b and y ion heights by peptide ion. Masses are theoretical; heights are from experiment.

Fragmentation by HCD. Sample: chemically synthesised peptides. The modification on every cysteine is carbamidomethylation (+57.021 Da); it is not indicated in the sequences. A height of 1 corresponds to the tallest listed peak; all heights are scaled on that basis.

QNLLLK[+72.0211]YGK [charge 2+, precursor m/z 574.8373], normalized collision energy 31
147.113 = 1.000 [y1]
204.134 = 0.385 [y2]
243.109 = 0.365 [b2]
356.193 = 0.266 [b3]
367.198 = 0.624 [y3]
397.245 = 0.065 [y6++]
453.787 = 0.014 [y7++]
469.277 = 0.073 [b4]
567.314 = 0.545 [y4]
680.398 = 0.524 [y5]
782.477 = 0.017 [b6]
793.482 = 0.245 [y6]
906.566 = 0.164 [y7]
1002.562 = 0.013 [b8]
1020.609 = 0.072 [y8]

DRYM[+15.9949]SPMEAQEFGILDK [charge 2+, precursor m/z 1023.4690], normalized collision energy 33
147.113 = 0.533 [y1]
262.140 = 1.000 [y2]
272.135 = 0.131 [b2]
375.224 = 0.820 [y3]
488.308 = 0.166 [y4]
545.329 = 0.307 [y5]
549.223 = 0.109 [b9++]
613.252 = 0.081 [b10++]
669.266 = 0.195 [b5]
692.398 = 0.205 [y6]
897.359 = 0.099 [b7]
1020.536 = 0.094 [y9]
1026.402 = 0.187 [b8]
1225.498 = 0.112 [b10]
1354.540 = 0.114 [b11]
1377.672 = 0.127 [y12]

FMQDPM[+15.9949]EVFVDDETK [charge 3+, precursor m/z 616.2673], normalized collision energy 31
147.113 = 0.493 [y1]
248.160 = 0.444 [y2]
353.666 = 0.058 [y6++]
377.203 = 0.006 [y3]
407.175 = 0.128 [b3]
492.230 = 0.225 [y4]
522.202 = 0.336 [b4]
607.257 = 0.357 [y5]
619.254 = 0.135 [b5]
663.300 = 0.032 [y11++]
706.325 = 0.378 [y6]
720.814 = 0.023 [y12++]
766.290 = 0.232 [b6]
853.394 = 1.000 [y7]
895.332 = 0.193 [b7]
952.462 = 0.066 [y8]
994.401 = 0.048 [b8]
1081.505 = 0.101 [y9]
1141.469 = 0.017 [b9]

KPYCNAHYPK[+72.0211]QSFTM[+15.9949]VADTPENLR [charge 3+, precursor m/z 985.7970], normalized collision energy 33
175.119 = 0.406 [y1]
226.155 = 0.159 [b2]
402.246 = 0.164 [y3]
628.341 = 0.675 [y5]
729.389 = 1.000 [y6]
844.416 = 0.689 [y7]
915.453 = 0.966 [y8]
961.470 = 0.160 [y16++]
1014.521 = 0.731 [y9]
1161.557 = 0.225 [y10]
1262.604 = 0.283 [y11]
1409.673 = 0.089 [y12]
1496.705 = 0.224 [y13]
1624.764 = 0.065 [y14]

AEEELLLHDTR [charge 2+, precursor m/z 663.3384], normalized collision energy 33
175.119 = 1.000 [y1]
201.087 = 0.736 [b2]
276.167 = 0.511 [y2]
330.130 = 0.091 [b3]
459.172 = 0.109 [b4]
528.253 = 0.223 [y4]
572.256 = 0.091 [b5]
641.337 = 0.413 [y5]
754.421 = 0.332 [y6]
867.505 = 0.180 [y7]
996.547 = 0.098 [y8]
1125.590 = 0.109 [y9]

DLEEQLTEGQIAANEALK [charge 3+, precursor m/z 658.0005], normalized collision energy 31
147.113 = 0.252 [y1]
166.121 = 0.004 [y3++]
229.118 = 0.454 [b2]
260.197 = 0.143 [y2]
287.663 = 0.008 [y5++]
323.182 = 0.007 [y6++]
331.234 = 0.125 [y3]
358.161 = 0.206 [b3]
358.701 = 0.033 [y7++]
415.243 = 0.075 [y8++]
460.277 = 0.062 [y4]
487.203 = 0.086 [b4]
507.783 = 0.003 [y10++]
572.304 = 0.011 [y11++]
574.320 = 0.226 [y5]
615.262 = 0.146 [b5]
645.357 = 0.447 [y6]
679.370 = 0.009 [y13++]
716.394 = 1.000 [y7]
728.346 = 0.159 [b6]
829.394 = 0.063 [b7]
829.478 = 0.365 [y8]
872.442 = 0.004 [y16++]
957.536 = 0.025 [y9]
958.436 = 0.059 [b8]
1014.558 = 0.091 [y10]
1015.458 = 0.069 [b9]
1143.516 = 0.027 [b10]
1143.600 = 0.081 [y11]
1244.648 = 0.043 [y12]
1357.732 = 0.017 [y13]

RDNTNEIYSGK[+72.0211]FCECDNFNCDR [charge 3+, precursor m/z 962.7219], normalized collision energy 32
175.119 = 0.623 [y1]
272.135 = 0.206 [b2]
386.178 = 0.314 [b3]
470.683 = 0.039 [y7++]
675.818 = 0.061 [b11++]
730.311 = 1.000 [b6]
843.396 = 0.567 [b7]
973.904 = 0.657 [b15++]
1006.459 = 0.433 [b8]
1093.491 = 0.089 [b9]
1150.512 = 0.140 [b10]
1308.015 = 0.058 [y20++]
1497.697 = 0.389 [b12]